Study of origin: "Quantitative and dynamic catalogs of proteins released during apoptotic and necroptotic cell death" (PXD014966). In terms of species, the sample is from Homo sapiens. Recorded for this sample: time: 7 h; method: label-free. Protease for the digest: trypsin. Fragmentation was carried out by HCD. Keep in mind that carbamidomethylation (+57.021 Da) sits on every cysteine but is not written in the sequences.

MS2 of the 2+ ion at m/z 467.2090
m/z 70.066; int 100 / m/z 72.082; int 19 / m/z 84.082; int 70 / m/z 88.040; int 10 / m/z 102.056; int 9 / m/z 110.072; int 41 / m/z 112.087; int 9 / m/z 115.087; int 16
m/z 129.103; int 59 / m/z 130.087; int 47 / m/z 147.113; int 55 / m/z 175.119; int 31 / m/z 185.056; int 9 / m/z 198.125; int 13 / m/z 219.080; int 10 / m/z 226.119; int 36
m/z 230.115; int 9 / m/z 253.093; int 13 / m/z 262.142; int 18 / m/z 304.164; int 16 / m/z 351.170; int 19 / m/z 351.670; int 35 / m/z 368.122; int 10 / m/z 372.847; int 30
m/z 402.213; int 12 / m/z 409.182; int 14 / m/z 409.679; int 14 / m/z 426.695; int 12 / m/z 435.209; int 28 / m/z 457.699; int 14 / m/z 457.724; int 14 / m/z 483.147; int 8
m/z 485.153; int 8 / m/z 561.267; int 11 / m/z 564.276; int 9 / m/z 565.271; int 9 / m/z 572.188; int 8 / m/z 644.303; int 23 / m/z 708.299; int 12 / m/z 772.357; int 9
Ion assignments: y1 at 175.119, y2 at 304.164, y4 at 561.267, y5 at 708.299, b2 at 226.119, y5-CH4SO at 644.303, y6-CH4SO at 772.357, y6-H2O 2+ at 409.679, a2 at 198.125, parent-CH4SO 2+ at 435.209, imm P at 70.066, imm E at 102.056, imm R-NH3 at 112.087
Proposed sequence: PQM[Oxidation]QEER - confident, 98%
Chemical formula: C36H60N12O15S
Explained intensity: 35%
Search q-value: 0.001
Protein: U5 small nuclear ribonucleoprotein 200 kDa helicase (SNRNP200, O75643)
Residues: 61-67
Species: Homo sapiens